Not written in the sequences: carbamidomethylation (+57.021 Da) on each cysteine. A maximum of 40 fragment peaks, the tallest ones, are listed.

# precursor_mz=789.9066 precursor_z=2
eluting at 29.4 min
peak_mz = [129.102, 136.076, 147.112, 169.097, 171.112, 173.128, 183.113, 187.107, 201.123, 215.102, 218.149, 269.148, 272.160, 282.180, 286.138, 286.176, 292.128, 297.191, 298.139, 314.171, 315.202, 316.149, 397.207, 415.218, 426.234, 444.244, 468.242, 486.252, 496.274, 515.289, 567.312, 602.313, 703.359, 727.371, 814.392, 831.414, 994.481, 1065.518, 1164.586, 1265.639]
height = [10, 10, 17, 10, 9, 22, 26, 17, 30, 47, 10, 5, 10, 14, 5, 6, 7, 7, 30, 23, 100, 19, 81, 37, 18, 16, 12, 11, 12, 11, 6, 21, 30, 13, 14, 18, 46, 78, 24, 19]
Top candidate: VDVTVAYQTSAEPAK, probability 0.99
Mods: none | Error: +3.1 ppm | Share of listed intensity explained: 87% | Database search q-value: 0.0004 | Residues the ladder does not order: V1-D2, S10-A11
Peak assignments: 129.102 = y(1)-H2O, 136.076 = immonium Y, 147.112 = y(1), 169.097 = internal PA, 171.112 = internal VA, 187.107 = a(2), 201.123 = y(2)-NH3, 215.102 = b(2), 218.149 = y(2), 272.160 = internal TVA, 286.176 = a(3), 292.128 = internal YQ, 297.191 = y(3)-H2O, 298.139 = internal AEP, 314.171 = b(3), 315.202 = y(3), 316.149 = internal DVT, 397.207 = b(4)-H2O, 415.218 = b(4), 426.234 = y(4)-H2O, 444.244 = y(4), 496.274 = b(5)-H2O, 567.312 = b(6)-H2O, 602.313 = y(6), 703.359 = y(7), 814.392 = y(8)-NH3, 831.414 = y(8), 994.481 = y(9), 1065.518 = y(10), 1164.586 = y(11), 1265.639 = y(12)

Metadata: The digest was prepared with trypsin. Acquired on Q Exactive with HCD.